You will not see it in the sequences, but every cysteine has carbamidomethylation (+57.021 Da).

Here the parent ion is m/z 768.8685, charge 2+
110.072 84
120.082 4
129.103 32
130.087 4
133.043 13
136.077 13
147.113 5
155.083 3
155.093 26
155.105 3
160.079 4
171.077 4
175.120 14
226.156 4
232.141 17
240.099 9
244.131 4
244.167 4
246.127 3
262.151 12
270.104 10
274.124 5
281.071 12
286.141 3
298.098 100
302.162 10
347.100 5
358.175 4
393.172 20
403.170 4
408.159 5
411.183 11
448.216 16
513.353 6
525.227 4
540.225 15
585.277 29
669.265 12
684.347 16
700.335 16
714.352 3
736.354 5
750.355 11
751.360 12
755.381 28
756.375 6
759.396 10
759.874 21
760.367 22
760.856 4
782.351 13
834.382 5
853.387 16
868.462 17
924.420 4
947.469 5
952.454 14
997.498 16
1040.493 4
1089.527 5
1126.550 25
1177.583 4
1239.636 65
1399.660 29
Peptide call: HCLEELAVHSEGR
Probability correct: 99%
Competing matches: none
Elemental formula: C63H101N21O22S; Mass error: +4.8 ppm; Explained intensity: 67%; Backbone bonds with an ion: 11 of 12; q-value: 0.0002
Peak assignments: b2 at 298.098, H immonium at 110.072, y11 at 1239.636, y5 at 585.277, y12 at 1399.660, y7 at 755.381, y10 at 1126.550, b3-18 at 393.172, y2 at 232.141, y8 at 868.462, y6 at 684.347, y4 at 448.216, b7 at 853.387, y9 at 997.498, y12^2 at 700.335, b4 at 540.225, y1 at 175.120, b8 at 952.454, b6 at 782.351, C(cam) immonium at 133.043, b5 at 669.265, b3 at 411.183, a2 at 270.104, b9 at 1089.527, int(CL) at 274.124, int(CL-28) at 246.127

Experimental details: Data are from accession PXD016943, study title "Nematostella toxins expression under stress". The analysed material came from Nematostella vectensis. Conditions of this sample: material: whole polyps (3 females pooled); strain: North Carolina population; treatment: control (20 °C, normal conditions). The peptides result from digestion with trypsin. These are HCD spectra acquired on Q Exactive.